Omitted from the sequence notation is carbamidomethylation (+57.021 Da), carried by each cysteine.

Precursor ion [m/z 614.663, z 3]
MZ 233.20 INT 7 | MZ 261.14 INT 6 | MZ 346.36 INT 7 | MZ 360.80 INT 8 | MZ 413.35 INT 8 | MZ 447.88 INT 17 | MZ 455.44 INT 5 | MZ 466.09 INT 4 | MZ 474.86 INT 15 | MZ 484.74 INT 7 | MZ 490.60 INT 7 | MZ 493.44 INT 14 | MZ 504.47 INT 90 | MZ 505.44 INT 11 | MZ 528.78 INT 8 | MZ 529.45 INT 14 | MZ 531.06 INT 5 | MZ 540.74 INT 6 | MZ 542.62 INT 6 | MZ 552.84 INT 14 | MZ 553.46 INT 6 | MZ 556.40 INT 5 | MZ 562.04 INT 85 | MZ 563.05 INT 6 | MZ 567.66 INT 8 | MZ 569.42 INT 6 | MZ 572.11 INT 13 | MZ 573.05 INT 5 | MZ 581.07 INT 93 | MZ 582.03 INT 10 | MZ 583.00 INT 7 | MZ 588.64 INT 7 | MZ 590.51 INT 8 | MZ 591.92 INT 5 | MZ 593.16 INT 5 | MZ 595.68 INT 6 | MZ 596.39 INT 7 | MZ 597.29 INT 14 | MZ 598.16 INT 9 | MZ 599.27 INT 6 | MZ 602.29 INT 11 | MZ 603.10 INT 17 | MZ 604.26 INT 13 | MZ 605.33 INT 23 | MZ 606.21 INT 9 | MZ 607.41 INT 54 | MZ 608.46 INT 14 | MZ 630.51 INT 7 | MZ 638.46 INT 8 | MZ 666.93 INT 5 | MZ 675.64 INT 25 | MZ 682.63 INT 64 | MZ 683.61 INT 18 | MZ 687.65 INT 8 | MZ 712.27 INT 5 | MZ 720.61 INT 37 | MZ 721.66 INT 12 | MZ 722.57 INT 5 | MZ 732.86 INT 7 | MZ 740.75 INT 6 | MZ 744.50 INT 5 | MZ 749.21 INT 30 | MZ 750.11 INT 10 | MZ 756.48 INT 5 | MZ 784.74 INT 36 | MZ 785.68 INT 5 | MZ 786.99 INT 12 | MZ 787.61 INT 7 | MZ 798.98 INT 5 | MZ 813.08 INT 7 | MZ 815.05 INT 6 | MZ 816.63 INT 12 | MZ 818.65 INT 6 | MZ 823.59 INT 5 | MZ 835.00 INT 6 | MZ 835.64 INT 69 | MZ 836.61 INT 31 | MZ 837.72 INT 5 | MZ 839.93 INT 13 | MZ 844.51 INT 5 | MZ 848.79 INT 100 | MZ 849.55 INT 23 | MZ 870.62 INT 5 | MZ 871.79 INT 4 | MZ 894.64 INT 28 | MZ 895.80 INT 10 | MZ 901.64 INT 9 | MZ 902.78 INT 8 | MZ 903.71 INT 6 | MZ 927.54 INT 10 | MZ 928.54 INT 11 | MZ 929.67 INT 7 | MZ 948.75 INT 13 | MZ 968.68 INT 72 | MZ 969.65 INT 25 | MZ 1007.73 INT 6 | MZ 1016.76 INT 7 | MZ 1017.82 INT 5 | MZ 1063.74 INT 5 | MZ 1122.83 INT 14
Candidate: LRPSLDPDLDINFAQK
How sure: confident
Calculated monoisotopic mass: 1840.9683 Da | Matched intensity: 59% | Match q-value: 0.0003 | Residues the ladder does not order: L1-R2, P3-L5
Ion assignments: 346.36 y3, 447.88 b8++, 474.86 y8++, 493.44 y4, 504.47 b9++, 562.04 b10++, 567.66 b5, 572.11 y10-H2O++, 581.07 y10++, 607.41 y5, 608.46 y5 isotope, 638.46 y11++, 675.64 b12++, 682.63 b6, 683.61 b6 isotope, 720.61 y6, 721.66 y6 isotope, 749.21 b13++, 784.74 b14++, 786.99 y14++, 835.64 y7, 836.61 y7 isotope, 848.79 b15++, 894.64 b8, 895.80 b8 isotope, 948.75 y8, 1007.73 b9, 1063.74 y9, 1122.83 b10

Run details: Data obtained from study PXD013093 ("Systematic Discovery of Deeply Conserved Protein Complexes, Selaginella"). Sample from Selaginella moellendorffii. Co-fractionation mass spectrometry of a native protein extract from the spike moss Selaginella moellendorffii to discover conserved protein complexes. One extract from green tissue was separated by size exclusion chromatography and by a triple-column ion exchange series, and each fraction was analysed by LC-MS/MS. Sample conditions: run type: fraction series; material: green tissue; extract: native protein extract, size exclusion chromatography; fraction: SEC fraction 30. Digested with trypsin. The peptides were measured on Orbitrap Fusion Lumos. Low-resolution MS/MS; allow 0.5 m/z on fragment masses.